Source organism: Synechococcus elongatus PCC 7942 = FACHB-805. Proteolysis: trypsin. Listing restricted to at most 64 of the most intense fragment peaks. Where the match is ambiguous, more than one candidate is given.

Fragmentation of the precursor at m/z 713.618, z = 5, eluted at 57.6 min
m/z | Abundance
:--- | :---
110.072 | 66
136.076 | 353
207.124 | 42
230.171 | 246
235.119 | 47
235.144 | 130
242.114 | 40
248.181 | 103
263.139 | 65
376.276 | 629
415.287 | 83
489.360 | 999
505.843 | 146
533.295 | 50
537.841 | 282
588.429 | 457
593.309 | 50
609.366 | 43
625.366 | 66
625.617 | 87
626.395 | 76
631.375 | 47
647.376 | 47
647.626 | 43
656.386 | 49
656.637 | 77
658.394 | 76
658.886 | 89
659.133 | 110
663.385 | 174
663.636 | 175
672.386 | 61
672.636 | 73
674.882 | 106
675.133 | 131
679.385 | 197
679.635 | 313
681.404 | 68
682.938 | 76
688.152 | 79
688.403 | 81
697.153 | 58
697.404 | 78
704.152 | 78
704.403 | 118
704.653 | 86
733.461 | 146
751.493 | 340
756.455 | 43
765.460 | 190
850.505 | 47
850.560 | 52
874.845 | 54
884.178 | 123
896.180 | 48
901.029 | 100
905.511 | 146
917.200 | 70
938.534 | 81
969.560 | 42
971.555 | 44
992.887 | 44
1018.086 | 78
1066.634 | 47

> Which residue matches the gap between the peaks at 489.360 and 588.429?
The peaks are 99.069 apart, matching valine (V) with residue mass 99.068.

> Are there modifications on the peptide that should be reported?
Yes; a TMT 6/10/11-plex tag on the N-terminus, oxidation on M2, a TMT 6/10/11-plex tag on K6, a TMT 6/10/11-plex tag on K15 and a TMT 6/10/11-plex tag on K24.

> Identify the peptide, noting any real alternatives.
1. [TMT6plex]-GM[Oxidation]VLAK[TMT6plex]PGSITPHTK[TMT6plex]FESEVYVLK[TMT6plex] (confidence 99%)

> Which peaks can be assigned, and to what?
y1+ 376.276, y2+ 489.360, y3+ 588.429, y4+ 751.493, y5+ 850.560, y7+ 1066.634, y10++ 850.505, y11++ 901.029, y12++ 969.560, y13++ 1018.086, y23^5 656.386, b3+ 533.295, b6++ 537.841, b9++ 658.394, b11++ 765.460, b19+++ 905.511, b20+++ 938.534, b21+++ 992.887, b11-H2O++ 756.455, internal-PH-CO 207.124, internal-PH 235.119, internal-VY-CO 235.144, internal-PGS 242.114, internal-VY 263.139, Imm-H 110.072, Imm-Y 136.076, intact tag 230.171